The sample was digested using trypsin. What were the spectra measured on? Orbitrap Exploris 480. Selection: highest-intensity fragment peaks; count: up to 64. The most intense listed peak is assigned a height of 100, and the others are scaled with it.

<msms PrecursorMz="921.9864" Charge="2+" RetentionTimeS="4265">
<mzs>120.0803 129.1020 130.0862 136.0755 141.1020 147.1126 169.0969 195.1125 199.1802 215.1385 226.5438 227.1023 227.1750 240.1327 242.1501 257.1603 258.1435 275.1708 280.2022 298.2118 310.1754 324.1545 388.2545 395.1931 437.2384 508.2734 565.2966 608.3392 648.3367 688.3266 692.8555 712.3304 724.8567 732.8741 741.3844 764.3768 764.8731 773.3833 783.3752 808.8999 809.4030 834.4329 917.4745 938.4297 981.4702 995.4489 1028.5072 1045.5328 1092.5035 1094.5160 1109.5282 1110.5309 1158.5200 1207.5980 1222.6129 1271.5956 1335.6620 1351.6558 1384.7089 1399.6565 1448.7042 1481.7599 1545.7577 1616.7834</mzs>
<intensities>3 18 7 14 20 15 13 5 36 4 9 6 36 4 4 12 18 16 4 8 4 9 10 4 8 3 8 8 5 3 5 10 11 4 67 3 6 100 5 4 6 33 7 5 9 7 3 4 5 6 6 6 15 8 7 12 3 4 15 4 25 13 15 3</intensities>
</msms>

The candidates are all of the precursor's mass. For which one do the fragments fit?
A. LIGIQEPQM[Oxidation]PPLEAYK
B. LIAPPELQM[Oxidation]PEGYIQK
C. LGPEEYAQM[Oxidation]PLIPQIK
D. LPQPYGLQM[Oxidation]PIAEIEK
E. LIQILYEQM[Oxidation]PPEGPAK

B, LIAPPELQM[Oxidation]PEGYIQK.

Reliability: 0.99
Peak assignments: [(129.10, "y1-H2O"), (130.09, "y1-NH3"), (136.08, "immonium Y"), (141.10, "internal AP-CO"), (147.11, "y1"), (169.10, "internal AP"), (195.11, "internal PP"), (199.18, "a2"), (227.10, "internal PE"), (227.18, "b2"), (242.15, "internal LQ"), (257.16, "y2-H2O"), (258.14, "y2-NH3"), (275.17, "y2"), (280.20, "b3-H2O"), (298.21, "b3"), (324.15, "internal PPE"), (388.25, "y3"), (395.19, "internal APPE"), (437.24, "internal PPEL"), (565.30, "internal PPELQ"), (608.34, "y5"), (688.33, "internal PEGYIQ"), (692.86, "y12-CH4SO++"), (712.33, "internal PPELQM[Oxidation]"), (724.86, "y12++"), (741.38, "y13-CH4SO++"), (764.38, "y13-H2O++"), (764.87, "y13-NH3++"), (773.38, "y13++"), (808.90, "y14++"), (809.40, "y14++ isotope"), (834.43, "y7"), (917.47, "y8-CH4SO"), (981.47, "y8"), (1045.53, "y9-CH4SO"), (1092.50, "y9-NH3"), (1109.53, "y9"), (1110.53, "y9 isotope"), (1222.61, "y10"), (1351.66, "y11"), (1384.71, "y12-CH4SO"), (1448.70, "y12"), (1481.76, "y13-CH4SO"), (1545.76, "y13"), (1616.78, "y14")]